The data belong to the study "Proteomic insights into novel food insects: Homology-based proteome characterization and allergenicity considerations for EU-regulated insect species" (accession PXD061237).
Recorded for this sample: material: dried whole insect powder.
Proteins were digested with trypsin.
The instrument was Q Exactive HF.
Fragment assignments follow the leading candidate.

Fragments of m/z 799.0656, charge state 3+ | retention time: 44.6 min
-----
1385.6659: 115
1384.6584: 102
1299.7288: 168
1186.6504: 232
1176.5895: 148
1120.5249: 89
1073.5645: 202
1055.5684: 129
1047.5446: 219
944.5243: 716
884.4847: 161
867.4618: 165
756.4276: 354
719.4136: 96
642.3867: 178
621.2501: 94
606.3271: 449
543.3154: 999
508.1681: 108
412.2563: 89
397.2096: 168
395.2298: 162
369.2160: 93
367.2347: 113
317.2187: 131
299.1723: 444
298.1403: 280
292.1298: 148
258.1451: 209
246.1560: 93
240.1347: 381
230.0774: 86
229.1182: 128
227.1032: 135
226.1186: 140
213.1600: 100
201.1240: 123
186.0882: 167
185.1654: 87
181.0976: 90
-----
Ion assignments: 240.1347 [b3-H2O+], 258.1451 [b3+], 298.1403 [int. PEA], 317.2187 [y3+], 397.2096 [int. VPEA], 508.1681 [int. N(+0.98)NYD], 543.3154 [y5+], 642.3867 [y6+], 756.4276 [y7+], 867.4618 [y8-NH3+], 884.4847 [y8+], 1047.5446 [y9+], 1120.5249 [b10+], 1176.5895 [y10+]
Interpretation: ASVLN(+0.98)NYDLEVEYQNVPEAVK - weak; or ASVLNN(+0.98)YDLEVEYQNVPEAVK - weak
Same sequence; the site is what is uncertain.